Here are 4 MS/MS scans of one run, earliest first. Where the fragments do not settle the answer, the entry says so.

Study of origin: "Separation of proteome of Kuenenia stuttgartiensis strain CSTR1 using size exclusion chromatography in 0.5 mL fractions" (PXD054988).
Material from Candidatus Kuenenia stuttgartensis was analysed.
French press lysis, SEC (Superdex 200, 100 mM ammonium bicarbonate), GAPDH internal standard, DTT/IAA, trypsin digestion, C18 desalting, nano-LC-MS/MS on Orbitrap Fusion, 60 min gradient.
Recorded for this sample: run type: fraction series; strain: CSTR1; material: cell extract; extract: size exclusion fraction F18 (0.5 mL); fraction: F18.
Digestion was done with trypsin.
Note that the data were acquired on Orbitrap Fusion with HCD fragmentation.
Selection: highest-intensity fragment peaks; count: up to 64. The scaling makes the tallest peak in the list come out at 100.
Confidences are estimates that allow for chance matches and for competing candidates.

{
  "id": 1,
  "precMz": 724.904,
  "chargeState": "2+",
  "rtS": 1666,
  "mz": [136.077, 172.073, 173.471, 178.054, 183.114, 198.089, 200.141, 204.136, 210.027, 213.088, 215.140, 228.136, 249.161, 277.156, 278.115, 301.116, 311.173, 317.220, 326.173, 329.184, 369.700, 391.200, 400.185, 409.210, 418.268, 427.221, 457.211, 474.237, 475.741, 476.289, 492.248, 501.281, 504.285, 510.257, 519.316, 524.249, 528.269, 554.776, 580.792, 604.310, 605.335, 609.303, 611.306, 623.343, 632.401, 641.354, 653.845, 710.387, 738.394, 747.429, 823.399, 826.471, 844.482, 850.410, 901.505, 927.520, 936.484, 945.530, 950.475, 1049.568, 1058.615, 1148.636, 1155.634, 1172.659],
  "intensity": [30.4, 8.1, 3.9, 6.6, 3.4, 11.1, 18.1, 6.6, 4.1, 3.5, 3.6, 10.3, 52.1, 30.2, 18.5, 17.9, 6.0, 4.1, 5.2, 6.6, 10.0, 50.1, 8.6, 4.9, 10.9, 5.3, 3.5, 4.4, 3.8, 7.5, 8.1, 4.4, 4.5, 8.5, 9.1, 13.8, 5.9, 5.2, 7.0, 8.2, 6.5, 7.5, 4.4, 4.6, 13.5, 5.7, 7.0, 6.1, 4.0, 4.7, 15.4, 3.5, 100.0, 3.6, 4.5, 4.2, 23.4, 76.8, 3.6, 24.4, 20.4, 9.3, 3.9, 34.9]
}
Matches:
1) LYNITPDLTTLGK: 0.99
Modifications: none
Monoisotopic mass: 1447.7922 Da
Explained intensity: 69%
Organism: Kuenenia stuttgartiensis
Order not fixed by the main ion series: L1-Y2, G12-K13
Peak annotations: 844.482: y8, 945.530: y9, 249.161: a2, 391.200: b3, 1172.659: y11, 136.077: immonium Y, 277.156: b2, 1058.615: y10, 278.115: int YN, 200.141: int NI-CO, 632.401: y6, 418.268: y4, 228.136: int NI, 519.316: y5, 492.248: int YNIT, 476.289: a4, 329.184: int NIT, 204.136: y2, 605.335: b5, 311.173: int NIT-H2O, 528.269: int PDLTT, 641.354: int PDLTTL, 427.221: int ITPD, 326.173: int PDL, 747.429: y7, 504.285: b4, 927.520: y9-H2O, 317.220: y3, 1155.634: y11-NH3, 215.140: int IT, 213.088: int PD, 826.471: y8-H2O

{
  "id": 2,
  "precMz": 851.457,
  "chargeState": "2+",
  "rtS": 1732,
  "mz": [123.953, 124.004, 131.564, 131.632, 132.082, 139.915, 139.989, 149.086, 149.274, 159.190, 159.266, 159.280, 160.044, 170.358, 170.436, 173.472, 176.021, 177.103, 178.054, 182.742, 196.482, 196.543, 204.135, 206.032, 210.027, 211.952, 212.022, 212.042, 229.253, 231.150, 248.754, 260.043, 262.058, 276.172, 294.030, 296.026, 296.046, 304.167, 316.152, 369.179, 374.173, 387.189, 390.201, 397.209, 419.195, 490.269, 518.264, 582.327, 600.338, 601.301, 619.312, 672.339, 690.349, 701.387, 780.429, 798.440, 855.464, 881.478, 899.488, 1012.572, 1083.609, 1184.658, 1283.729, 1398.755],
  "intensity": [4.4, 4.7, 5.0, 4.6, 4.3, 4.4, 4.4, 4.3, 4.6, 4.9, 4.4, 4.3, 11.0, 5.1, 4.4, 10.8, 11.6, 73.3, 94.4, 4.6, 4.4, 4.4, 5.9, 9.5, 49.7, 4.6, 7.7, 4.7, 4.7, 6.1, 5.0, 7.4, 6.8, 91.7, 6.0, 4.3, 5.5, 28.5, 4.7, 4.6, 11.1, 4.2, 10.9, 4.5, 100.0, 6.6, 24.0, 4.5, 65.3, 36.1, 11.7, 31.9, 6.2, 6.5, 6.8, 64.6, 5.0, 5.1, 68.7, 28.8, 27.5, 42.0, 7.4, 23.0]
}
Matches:
1) [+57.0215]-FVDVTAITPTPLGEGK: 0.70
2) anything else: 0.30
Peak annotations: 419.195: b3, 276.172: a2, 177.103: a1, 899.488: y9, 600.338: y6, 798.440: y8, 1184.658: y12, 601.301: b5-H2O, 672.339: b6-H2O, 1012.572: y10, 304.167: b2, 1083.609: y11, 518.264: b4, 1398.755: y14, 619.312: b5, 390.201: y4, 1283.729: y13, 780.429: y8-H2O, 490.269: a4, 701.387: y7, 690.349: b6, 204.135: y2, 881.478: y9-H2O, 316.152: y3-NH3, 582.327: y6-H2O, 397.209: int TPTP, 387.189: int DVTA

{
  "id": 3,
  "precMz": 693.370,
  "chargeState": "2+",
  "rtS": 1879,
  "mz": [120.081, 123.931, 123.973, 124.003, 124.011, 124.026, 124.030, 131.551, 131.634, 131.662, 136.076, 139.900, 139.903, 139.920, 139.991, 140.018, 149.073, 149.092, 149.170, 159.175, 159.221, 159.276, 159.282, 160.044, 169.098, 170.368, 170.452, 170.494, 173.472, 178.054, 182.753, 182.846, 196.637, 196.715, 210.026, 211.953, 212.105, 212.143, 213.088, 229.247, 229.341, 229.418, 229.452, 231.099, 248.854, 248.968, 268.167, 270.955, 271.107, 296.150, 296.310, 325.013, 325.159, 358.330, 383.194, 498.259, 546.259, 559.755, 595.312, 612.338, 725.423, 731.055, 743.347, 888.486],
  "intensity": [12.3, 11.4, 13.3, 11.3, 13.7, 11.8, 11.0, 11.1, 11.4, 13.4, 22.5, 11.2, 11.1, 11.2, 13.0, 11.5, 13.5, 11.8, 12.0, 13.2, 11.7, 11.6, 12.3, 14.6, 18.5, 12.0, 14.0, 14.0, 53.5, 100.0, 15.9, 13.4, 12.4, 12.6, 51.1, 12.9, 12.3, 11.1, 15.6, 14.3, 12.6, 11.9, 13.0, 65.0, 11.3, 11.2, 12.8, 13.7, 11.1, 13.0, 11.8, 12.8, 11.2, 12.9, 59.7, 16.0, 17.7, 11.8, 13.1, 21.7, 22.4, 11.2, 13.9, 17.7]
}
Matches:
1) QIAELGIYPAVDP: 0.65
2) anything else: 0.35
Peak annotations: 231.099: y2, 383.194: y4-H2O, 136.076: immonium Y, 725.423: b7, 612.338: b6, 888.486: b8, 498.259: y5, 213.088: y2-H2O, 595.312: b6-NH3, 268.167: int PAV

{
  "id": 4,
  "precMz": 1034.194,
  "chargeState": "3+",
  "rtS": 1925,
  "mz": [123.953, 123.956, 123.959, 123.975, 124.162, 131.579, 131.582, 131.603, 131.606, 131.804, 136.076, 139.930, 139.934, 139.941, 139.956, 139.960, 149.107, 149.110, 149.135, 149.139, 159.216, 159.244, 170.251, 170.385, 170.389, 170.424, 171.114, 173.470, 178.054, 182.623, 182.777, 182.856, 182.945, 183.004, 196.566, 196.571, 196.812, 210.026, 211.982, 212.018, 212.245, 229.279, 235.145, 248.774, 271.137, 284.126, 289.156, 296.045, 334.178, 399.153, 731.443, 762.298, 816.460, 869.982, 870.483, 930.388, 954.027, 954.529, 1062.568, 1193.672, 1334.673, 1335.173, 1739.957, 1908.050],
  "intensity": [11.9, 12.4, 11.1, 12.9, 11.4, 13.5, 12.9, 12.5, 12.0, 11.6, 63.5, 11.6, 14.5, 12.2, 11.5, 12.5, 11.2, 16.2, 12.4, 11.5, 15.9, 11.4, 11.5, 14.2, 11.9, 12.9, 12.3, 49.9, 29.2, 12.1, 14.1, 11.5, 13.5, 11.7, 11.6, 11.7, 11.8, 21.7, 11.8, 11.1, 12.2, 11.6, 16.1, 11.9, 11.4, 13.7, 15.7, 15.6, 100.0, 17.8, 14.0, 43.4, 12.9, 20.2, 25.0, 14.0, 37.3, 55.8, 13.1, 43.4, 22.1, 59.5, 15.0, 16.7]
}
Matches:
1) AVYVPADDFTDPAPVTTFPHLDATIALSR: 0.90
Modifications: none
Monoisotopic mass: 3099.5553 Da
Explained intensity: 41%
Organism: Kuenenia stuttgartiensis
Order not fixed by the main ion series: A1-V2, P5-D11, P12-A13, P14-F18, P19-D22, A23-L27, S28-R29
Peak annotations: 334.178: b3, 136.076: immonium Y, 1335.173: y25^2+ isotope, 954.529: y18^2+ isotope, 1193.672: y11, 954.027: y18^2+, 870.483: y16^2+ isotope, 1334.673: y25^2+, 869.982: y16^2+, 399.153: int PADD, 731.443: y7, 284.126: int PAD, 131.579: y2^2+, 171.114: b2